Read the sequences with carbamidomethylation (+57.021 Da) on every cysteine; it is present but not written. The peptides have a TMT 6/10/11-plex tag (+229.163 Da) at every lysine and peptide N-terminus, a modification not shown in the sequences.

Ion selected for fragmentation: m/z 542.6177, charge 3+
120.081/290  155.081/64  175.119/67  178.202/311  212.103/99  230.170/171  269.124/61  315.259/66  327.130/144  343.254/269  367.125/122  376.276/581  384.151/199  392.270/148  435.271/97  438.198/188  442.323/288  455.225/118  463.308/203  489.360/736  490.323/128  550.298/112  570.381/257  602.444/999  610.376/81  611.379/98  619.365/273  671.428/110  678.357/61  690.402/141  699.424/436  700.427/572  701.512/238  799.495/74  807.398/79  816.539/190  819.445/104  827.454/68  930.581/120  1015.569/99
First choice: LFEAEEQDLFR
Estimated confidence: secure, 99%
Modifications: only the fixed ones
Molecular formula: C71[13C]4H113N16[15N]O23
Precursor error: +0.8 ppm
Intensity explained: 22%
Bond coverage: 9 of 10
Protein match: EH domain-containing protein 3 (Ehd3, Q9QXY6)
Protein's organism: Mus musculus
Measured neutral mass: 1624.831 Da
Order not fixed by the main ion series: L9-F10
Marked peaks: 120.081: imm F, 619.365: b3, 343.254: b1, 230.170: intact tag, 690.402: b4, 490.323: b2, 550.298: y4, 819.445: b5, 435.271: y3, 807.398: y6, 175.119: y1, 315.259: a1, 678.357: y5

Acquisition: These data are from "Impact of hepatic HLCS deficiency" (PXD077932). Sampled organism(s): Mus musculus. Protease: trypsin. Fragmentation by HCD; spectra measured on Orbitrap Fusion Lumos.